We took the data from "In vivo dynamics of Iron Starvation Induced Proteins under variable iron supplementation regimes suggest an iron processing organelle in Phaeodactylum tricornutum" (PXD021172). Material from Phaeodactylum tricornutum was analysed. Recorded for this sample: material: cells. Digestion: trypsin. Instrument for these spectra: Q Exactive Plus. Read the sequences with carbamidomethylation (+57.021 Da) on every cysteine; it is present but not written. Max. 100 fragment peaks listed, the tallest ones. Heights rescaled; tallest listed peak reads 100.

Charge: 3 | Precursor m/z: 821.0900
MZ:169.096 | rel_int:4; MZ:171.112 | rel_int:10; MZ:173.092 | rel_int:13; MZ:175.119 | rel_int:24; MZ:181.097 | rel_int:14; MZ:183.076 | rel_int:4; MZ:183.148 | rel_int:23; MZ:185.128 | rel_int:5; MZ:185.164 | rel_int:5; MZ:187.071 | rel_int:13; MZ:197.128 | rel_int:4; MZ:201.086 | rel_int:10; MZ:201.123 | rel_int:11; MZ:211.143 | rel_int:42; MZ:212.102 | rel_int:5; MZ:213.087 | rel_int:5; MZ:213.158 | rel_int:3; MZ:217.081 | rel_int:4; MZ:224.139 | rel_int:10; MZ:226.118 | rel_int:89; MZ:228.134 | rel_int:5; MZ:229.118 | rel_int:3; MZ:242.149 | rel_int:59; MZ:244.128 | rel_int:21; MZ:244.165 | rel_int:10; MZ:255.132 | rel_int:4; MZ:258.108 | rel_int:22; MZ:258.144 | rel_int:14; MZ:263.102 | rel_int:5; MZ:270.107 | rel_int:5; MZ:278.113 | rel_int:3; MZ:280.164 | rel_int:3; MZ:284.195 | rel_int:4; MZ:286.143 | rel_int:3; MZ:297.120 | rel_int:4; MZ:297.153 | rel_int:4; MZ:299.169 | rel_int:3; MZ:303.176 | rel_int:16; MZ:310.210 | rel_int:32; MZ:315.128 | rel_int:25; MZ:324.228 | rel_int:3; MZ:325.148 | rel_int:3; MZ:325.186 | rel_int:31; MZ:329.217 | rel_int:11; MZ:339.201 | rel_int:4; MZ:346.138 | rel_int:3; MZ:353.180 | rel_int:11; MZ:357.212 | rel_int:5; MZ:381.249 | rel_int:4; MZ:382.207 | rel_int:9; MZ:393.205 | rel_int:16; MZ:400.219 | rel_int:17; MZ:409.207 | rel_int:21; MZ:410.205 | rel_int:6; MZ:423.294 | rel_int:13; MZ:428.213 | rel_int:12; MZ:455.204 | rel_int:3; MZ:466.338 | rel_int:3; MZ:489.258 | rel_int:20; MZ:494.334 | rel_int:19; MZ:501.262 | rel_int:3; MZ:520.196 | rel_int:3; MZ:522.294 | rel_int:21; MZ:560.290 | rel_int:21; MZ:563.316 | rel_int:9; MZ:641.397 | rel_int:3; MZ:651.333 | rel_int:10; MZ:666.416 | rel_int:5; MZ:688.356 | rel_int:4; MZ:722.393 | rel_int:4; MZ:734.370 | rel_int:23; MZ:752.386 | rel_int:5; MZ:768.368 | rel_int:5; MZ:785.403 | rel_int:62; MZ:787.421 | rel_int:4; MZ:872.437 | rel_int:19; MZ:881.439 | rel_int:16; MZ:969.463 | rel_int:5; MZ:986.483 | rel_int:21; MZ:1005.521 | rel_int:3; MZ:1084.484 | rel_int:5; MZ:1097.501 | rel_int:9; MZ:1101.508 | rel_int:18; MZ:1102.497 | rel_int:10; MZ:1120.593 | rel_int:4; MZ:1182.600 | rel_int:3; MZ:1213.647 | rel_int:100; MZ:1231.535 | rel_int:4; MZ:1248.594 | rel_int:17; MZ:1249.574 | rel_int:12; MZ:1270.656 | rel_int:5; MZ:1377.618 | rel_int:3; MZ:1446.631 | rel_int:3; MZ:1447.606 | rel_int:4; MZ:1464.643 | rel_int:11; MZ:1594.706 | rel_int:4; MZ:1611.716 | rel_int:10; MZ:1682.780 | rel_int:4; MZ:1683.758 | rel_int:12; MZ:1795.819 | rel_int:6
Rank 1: ATALPLVLAFSEFDNSPQAWQR (0.99)
PTMs: none | Formula: C113H169N29O33 | Calculated monoisotopic mass: 2460.2438 Da | Mass error: +1.8 ppm | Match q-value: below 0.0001 | Source protein: Pds-like3, phytoene desaturase-like protein (PHATRDRAFT_15806, B7GA36) | Observed mass: 2460.248 Da
What each peak is: b3-18 226.118; y6 785.403; PLV internal 310.210; y1 175.119; b3 244.128; y8 986.483; y4 560.290; y3 489.258; y7 872.437; PLVLA internal 494.334; y9 1101.508; y2 303.176; y6^2+ 393.205; LPLV internal 423.294; b2 173.092; y7-17^2+ 428.213; y12 1464.643; a4 329.217; y13 1611.716; y15 1795.819; b4 357.212; y9-17 1084.484; b7 666.416; y8-17 969.463; y6-17 768.368; PQA internal 297.153; y13-17 1594.706; y5 688.356; y10-17 1231.535; VLA internal 284.195; y12-17 1447.606; b4-18 339.201; y11 1377.618; y12-18 1446.631; LPL internal 324.228; PLVLAF internal 641.397